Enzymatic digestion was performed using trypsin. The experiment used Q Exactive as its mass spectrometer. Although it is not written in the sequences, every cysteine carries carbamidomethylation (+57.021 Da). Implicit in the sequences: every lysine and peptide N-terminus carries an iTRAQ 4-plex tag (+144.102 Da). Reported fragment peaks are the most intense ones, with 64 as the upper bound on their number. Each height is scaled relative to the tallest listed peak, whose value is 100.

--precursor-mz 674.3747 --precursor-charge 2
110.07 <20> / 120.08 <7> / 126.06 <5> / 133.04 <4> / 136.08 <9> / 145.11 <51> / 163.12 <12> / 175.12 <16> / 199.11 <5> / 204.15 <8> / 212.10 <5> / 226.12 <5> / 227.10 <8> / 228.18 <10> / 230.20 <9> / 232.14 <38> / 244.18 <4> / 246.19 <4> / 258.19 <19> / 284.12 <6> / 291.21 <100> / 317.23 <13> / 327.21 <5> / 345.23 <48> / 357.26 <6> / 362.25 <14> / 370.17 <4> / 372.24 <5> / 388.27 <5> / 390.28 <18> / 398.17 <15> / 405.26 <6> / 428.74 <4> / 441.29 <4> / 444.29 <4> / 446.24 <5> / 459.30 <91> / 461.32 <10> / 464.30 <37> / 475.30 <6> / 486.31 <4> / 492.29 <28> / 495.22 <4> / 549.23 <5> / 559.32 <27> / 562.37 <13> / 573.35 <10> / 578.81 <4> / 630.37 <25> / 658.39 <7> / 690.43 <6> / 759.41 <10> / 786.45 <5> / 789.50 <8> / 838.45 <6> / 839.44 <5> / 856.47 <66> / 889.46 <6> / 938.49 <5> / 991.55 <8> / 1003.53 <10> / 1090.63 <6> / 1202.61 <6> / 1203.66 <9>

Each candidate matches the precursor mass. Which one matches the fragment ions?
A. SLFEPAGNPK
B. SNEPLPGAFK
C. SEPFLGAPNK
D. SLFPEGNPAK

D, sequence SLFPEGNPAK.

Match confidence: 90%
Fragment ions: 120.08 is imm F, 145.11 is cleaved tag, 199.11 is PE-CO internal, 204.15 is a(1)+, 212.10 is NP internal, 227.10 is PE internal, 232.14 is b(1)+, 284.12 is PEG internal, 291.21 is y(1)+, 317.23 is a(2)+, 327.21 is b(2)-H2O+, 345.23 is b(2)+, 362.25 is y(2)+, 398.17 is PEGN internal, 428.74 is y(7)++, 441.29 is y(3)-H2O+, 459.30 is y(3)+, 464.30 is a(3)+, 492.29 is b(3)+, 495.22 is PEGNP internal, 573.35 is y(4)+, 630.37 is y(5)+, 759.41 is y(6)+, 838.45 is y(7)-H2O+, 839.44 is y(7)-NH3+, 856.47 is y(7)+, 889.46 is b(7)+, 1003.53 is y(8)+